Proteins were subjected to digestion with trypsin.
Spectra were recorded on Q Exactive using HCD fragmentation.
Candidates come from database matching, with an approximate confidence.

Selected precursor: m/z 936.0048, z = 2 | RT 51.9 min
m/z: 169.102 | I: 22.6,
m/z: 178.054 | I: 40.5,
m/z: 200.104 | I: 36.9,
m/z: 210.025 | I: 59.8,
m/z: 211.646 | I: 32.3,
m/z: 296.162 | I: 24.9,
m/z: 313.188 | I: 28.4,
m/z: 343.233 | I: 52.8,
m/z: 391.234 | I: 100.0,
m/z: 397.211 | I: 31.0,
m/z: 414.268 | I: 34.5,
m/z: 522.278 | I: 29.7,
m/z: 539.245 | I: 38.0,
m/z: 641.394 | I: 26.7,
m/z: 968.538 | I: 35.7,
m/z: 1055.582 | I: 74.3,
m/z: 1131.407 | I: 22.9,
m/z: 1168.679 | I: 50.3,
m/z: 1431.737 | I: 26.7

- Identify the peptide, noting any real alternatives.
  QALQDFLSAQQVQAPVK, very strong, 99%

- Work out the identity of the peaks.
  1055.582 y10, 343.233 y3, 1168.679 y11, 539.245 b5-NH3, 200.104 b2, 968.538 y9, 414.268 y4, 313.188 b3, 641.394 y6, 296.162 b3-NH3

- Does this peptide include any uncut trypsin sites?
  No missed cleavages.

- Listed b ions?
  b2 and b3.

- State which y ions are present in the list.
  y3, y4, y6, y9, y10 and y11.